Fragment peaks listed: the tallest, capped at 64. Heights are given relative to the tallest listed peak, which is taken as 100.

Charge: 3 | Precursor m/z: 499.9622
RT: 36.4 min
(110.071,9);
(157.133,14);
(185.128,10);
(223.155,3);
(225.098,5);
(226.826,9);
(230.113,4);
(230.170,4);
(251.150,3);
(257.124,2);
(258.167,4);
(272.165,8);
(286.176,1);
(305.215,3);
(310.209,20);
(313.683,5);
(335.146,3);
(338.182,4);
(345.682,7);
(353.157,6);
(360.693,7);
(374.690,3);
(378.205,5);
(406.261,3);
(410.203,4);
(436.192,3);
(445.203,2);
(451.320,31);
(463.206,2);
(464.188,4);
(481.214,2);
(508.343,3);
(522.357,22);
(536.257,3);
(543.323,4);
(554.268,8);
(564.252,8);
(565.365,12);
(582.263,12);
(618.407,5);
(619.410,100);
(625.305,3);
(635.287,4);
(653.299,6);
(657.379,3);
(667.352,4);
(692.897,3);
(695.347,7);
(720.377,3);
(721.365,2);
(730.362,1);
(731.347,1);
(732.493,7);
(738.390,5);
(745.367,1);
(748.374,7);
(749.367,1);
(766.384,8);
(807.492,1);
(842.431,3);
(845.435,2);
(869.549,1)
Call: LATQQSHIPAK(tmtpro)
Reliability: very high
Mods: a TMTpro tag on K11 | Formula: C60[13C]7H113N17[15N]2O19 | Mass error: +0.8 ppm | Matched intensity: 64% | Backbone bonds with an ion: 8 of 10 | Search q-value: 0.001 | Observed mass: 1496.865 Da
Identified fragments: {"y1 +K(tmtpro)": 451.320, "y2 +A": 522.357, "y3 +P": 619.410, "y3++": 310.209, "y4 +I": 732.493, "y5 +H": 869.549, "y9++": 657.379, "y10++ +A": 692.897, "b2 +LA": 185.128, "b3 +T": 286.176, "b7": 766.384, "b7-H2O": 748.374, "b7-H2O++": 374.690, "a2": 157.133, "a7": 738.390, "int HI-CO": 223.155, "int SH": 225.098, "int TQ": 230.113, "int HI": 251.150, "int QQ": 257.124, "int QSH-H2O": 335.146, "int SHI": 338.182, "int QSH": 353.157, "int TQQS": 445.203, "int QQSH": 481.214, "Imm-H": 110.071, "whole tag": 305.215}

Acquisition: Cleaved with trypsin. Instrument: Orbitrap Fusion Lumos.